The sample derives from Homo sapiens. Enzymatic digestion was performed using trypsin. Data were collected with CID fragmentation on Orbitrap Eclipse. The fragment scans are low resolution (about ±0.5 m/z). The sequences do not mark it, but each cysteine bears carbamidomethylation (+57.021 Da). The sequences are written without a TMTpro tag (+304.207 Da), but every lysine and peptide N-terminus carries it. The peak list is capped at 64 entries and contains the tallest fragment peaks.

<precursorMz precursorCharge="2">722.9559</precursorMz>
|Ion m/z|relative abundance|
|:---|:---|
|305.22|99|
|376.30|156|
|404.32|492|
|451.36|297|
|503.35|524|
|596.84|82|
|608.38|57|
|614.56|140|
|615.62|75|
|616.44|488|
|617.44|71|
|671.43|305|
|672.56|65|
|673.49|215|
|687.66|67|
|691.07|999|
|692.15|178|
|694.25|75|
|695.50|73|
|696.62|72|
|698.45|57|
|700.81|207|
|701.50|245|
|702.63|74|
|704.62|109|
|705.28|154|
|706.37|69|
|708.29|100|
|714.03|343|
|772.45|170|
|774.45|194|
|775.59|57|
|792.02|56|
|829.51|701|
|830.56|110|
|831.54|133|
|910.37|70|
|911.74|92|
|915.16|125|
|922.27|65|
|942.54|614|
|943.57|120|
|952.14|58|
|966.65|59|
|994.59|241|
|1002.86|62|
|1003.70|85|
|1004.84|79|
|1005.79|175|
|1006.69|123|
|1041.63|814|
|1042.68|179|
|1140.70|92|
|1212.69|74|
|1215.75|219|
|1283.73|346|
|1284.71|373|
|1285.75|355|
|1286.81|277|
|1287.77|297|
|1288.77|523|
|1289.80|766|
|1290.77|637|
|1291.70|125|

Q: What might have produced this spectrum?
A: VVLGTGYK, 0.99

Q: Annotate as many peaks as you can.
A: 451.36 is y1, 614.56 is y2, 671.43 is y3, 772.45 is y4, 829.51 is y5, 942.54 is y6, 1041.63 is y7, 404.32 is b1, 503.35 is b2, 616.44 is b3, 673.49 is b4, 774.45 is b5, 831.54 is b6, 994.59 is b7, 376.30 is a1, 966.65 is a7, 714.03 is parent-H2O^2+, 615.62 is y2 M+1, 617.44 is b3 M+1, 672.56 is y3 M+1, 775.59 is b5 M+1, 830.56 is y5 M+1, 943.57 is y6 M+1, 1042.68 is y7 M+1

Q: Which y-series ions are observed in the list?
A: y1, y2, y3, y4, y5, y6 and y7.

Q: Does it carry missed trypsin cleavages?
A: No missed cleavages.

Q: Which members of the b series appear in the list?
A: b1, b2, b3, b4, b5, b6 and b7.